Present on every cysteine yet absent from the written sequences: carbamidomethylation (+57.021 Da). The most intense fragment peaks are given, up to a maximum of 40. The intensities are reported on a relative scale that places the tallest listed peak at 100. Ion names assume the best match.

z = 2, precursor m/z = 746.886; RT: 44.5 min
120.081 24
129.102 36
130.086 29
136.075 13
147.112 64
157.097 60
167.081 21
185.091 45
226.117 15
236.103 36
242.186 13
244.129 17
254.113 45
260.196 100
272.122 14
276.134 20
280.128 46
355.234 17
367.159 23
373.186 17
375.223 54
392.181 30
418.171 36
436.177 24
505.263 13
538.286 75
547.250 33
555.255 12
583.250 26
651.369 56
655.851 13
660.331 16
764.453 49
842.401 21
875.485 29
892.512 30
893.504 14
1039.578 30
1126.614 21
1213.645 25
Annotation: {"147.112": "y(1) +K", "260.196": "y(2) +L", "375.223": "y(3) +D", "538.286": "y(4) +Y", "651.369": "y(5) +L", "764.453": "y(6) +L", "892.512": "y(7) +Q", "1039.578": "y(8) +F", "1126.614": "y(9) +S", "1213.645": "y(10) +S", "655.851": "y(11)++ +P", "280.128": "b(3) +[Gln->pyro-Glu]-QAP", "367.159": "b(4) +S", "842.401": "b(8)", "129.102": "y(1)-H2O", "130.086": "y(1)-NH3", "242.186": "y(2)-H2O", "875.485": "y(7)-NH3", "436.177": "b(5)-H2O", "583.250": "b(6)-H2O", "157.097": "int PS-CO", "167.081": "int PS-H2O", "185.091": "int PS", "254.113": "int PSS-H2O", "272.122": "int PSS", "276.134": "int FQ", "355.234": "int QLL", "392.181": "int LYD", "505.263": "int LLYD", "547.250": "int PSSFQ", "660.331": "int PSSFQL", "120.081": "imm F", "136.075": "imm Y"}
Hits:
1. [Gln->pyro-Glu]-QAPSSFQLLYDLK, probability 0.99
Mods: cyclisation to pyroglutamate on the N-terminus | Formula: C70H105N15O21 | Calculated monoisotopic mass: 1491.7609 Da | Bond coverage: 11 of 12 | From protein: C-1-tetrahydrofolate synthase, cytoplasmic (MTHFD1, P11586) | Observed mass: 1491.757 Da | Residues whose order the peaks leave open: Q1-A2

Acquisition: Sample from Homo sapiens. Experimental condition: run type: fraction series; strain: HCCLM3; material: cells; health: hepatocellular carcinoma; method: Q Exactive, data-dependent LC-MS/MS. Fragmentation technique: HCD.